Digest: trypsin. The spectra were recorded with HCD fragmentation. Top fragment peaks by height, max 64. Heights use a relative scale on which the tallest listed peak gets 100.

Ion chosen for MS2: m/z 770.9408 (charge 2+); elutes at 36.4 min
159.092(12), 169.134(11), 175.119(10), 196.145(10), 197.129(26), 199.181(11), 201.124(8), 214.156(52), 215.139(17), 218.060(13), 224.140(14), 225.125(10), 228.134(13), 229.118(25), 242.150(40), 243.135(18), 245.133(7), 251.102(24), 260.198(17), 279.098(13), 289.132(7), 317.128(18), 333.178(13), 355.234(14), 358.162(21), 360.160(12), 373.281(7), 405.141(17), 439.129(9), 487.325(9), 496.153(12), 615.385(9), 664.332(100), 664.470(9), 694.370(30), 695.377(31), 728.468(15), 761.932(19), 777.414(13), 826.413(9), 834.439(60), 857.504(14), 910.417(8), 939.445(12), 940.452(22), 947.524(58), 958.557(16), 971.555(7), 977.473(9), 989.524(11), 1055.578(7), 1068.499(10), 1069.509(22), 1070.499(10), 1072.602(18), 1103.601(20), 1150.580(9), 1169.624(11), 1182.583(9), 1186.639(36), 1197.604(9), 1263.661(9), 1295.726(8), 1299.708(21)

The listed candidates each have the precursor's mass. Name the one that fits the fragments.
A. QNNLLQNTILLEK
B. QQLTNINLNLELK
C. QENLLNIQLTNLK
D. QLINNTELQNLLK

Choice D (QLINNTELQNLLK).

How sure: near certain, 99%
Marked peaks: 260.198 y2 +LK, 373.281 y3 +L, 487.325 y4 +N, 615.385 y5 +Q, 728.468 y6 +L, 857.504 y7 +E, 958.557 y8 +T, 1072.602 y9 +N, 1186.639 y10 +N, 242.150 b2 +QL, 355.234 b3 +I, 1055.578 y9-NH3, 1169.624 y10-NH3, 224.140 b2-H2O, 225.125 b2-NH3, 1150.580 b10-H2O, 1263.661 b11-H2O, 214.156 a2, 761.932 precursor-H2O^2+
Another precursor seems to contribute: DYC[Carbamidomethyl]GVLGLPSFGEK (2+, m/z 771.37): 279.098 b2, 333.178 y3, 439.129 b3, 496.153 b4, 664.332 y6, 777.414 y7, 834.439 y8, 947.524 y9